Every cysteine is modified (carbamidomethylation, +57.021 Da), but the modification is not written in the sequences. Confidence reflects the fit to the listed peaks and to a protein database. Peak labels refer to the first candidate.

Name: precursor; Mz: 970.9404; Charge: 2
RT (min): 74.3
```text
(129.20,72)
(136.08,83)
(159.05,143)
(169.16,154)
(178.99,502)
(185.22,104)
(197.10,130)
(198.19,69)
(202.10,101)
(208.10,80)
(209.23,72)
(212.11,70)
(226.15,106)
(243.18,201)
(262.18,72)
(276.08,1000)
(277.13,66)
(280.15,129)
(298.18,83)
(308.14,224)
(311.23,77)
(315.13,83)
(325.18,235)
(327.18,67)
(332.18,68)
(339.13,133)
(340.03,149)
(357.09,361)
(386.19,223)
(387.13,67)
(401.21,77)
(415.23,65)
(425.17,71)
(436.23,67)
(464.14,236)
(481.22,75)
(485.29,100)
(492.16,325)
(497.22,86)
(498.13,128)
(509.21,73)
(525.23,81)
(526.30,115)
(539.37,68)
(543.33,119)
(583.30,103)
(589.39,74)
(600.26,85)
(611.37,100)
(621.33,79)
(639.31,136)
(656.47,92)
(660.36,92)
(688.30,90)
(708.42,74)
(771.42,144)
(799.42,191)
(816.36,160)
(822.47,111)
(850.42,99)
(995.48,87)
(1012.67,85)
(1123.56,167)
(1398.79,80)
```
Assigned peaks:
ion	m/z
y1 +C	178.99
y2 +P	276.08
y5 +PVQ	600.26
y12	1398.79
b2 +QN	243.18
b3 +N	357.09
b4 +W	543.33
b7 +PPL	850.42
y3-H2O	386.19
y4-H2O	485.29
y5-NH3	583.30
b2-NH3	226.15
b3-H2O	339.13
b3-NH3	340.03
b4-H2O	525.23
b4-NH3	526.30
a7	822.47
W immonium	159.05
Leading candidate: QNNWPPLPSFCPVQPC (90%)
PTMs: only the fixed ones
Formula: C87H125N23O24S2
Monoisotopic mass: 1939.8709 Da
Mass error: -2.4 ppm
Cleavages seen: 7 of 15
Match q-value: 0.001
Species: Homo sapiens
Neutral mass: 1939.866 Da
Cleavage: one end was not made by the enzyme

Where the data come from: Taxonomy: Homo sapiens. Recorded for this sample: run type: fraction series; strain: HCCLM3; material: cultured cells; health: hepatocellular carcinoma; medium: DMEM with 10% fetal bovine serum; extract: whole-cell lysate tryptic peptides, high-pH reversed-phase fractionated; fraction: 1. For digestion, trypsin was used. Precursors were fragmented using HCD; instrument: Q Exactive HF. Low-resolution MS/MS; allow 0.5 m/z on fragment masses.